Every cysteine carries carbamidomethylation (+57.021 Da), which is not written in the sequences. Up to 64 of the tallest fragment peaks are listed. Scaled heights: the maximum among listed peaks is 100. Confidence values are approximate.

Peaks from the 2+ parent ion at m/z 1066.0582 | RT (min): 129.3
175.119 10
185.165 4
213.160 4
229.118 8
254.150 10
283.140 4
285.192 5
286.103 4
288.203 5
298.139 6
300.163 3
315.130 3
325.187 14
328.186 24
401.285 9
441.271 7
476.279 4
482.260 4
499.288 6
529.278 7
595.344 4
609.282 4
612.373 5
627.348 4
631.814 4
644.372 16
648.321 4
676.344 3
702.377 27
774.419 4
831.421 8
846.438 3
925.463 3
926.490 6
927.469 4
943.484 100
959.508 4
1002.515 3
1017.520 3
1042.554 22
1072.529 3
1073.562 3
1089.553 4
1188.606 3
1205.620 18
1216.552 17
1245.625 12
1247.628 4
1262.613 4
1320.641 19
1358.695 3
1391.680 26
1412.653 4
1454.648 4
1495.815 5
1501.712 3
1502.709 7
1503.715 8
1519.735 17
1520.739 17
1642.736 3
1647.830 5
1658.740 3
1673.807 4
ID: IDVIK(carb)QADYVPSDQDLLR, probability 95%
Mods: carbamylation on K5
Theoretical neutral mass: 2130.0957 Da
Precursor error: +2.9 ppm
Explained intensity: 66%
Measured neutral mass: 2130.102 Da
Order taken from the database: I1-D2, S12-D13, Q14-D15
Identified fragments: 943.484 [y8] | 1391.680 [y12] | 328.186 [b3] | 1042.554 [y9] | 1320.641 [y11] | 1205.620 [y10] | 1520.739 [y13 isotope] | 1519.735 [y13] | 644.372 [y5] | 175.119 [y1] | 401.285 [y3] | 229.118 [b2] | 1503.715 [y13-NH3 isotope] | 1502.709 [y13-NH3] | 441.271 [b4] | 926.490 [b8] | 499.288 [y4-NH3] | 288.203 [y2] | 612.373 [b5] | 285.192 [internal IK(carb)] | 185.165 [internal VI-CO] | 595.344 [b5-NH3] | 627.348 [y5-NH3] | 213.160 [internal VI] | 1089.553 [b9] | 1673.807 [y14-NH3] | 925.463 [y8-H2O] | 1072.529 [b9-NH3] | 1501.712 [y13-H2O] | 846.438 [y7] | 315.130 [internal QAD]

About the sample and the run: Derived from Homo sapiens. Recorded for this sample: strain: LoVo. Protease used: trypsin. Which fragmentation method? HCD.